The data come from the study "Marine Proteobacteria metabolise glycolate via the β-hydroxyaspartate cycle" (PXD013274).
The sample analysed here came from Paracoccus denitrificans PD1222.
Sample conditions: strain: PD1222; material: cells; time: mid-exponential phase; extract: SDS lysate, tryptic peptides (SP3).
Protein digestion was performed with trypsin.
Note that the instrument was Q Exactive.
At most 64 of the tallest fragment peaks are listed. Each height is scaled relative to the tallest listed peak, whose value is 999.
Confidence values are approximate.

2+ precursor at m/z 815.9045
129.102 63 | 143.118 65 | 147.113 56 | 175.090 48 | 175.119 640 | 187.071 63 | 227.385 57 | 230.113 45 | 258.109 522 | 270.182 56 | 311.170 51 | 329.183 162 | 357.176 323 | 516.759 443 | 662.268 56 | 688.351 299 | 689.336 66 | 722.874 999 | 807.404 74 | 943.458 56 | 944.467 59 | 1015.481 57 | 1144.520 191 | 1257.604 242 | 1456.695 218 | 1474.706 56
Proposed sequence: ADAVIEGMRPGVMER
Conf.: 90%
Mods: none
Elemental formula: C67H115N21O22S2
Monoisotopic mass: 1629.7967 Da
Matched intensity: 88%
Cleavages seen: 6 of 14
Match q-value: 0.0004
From protein: L-carnitine dehydratase/bile acid-inducible protein F (Pden_4104, A1B9H6)
Protein positions: 79-93
Organism: Paracoccus denitrificans
Order not fixed by the main ion series: A1-D2, I5-E6, G7-R9, P10-E14
Annotation:
175.12  y1
187.07  b2
230.11  a3
258.11  b3
329.18  a4
357.18  b4
516.76  y9²⁺
688.35  y6
722.87  y13²⁺
807.40  precursor-NH3²⁺
943.46  b9
944.47  b9 isotope
1015.48  y9-NH3
1144.52  y10-NH3
1257.60  y11-NH3
1456.70  b14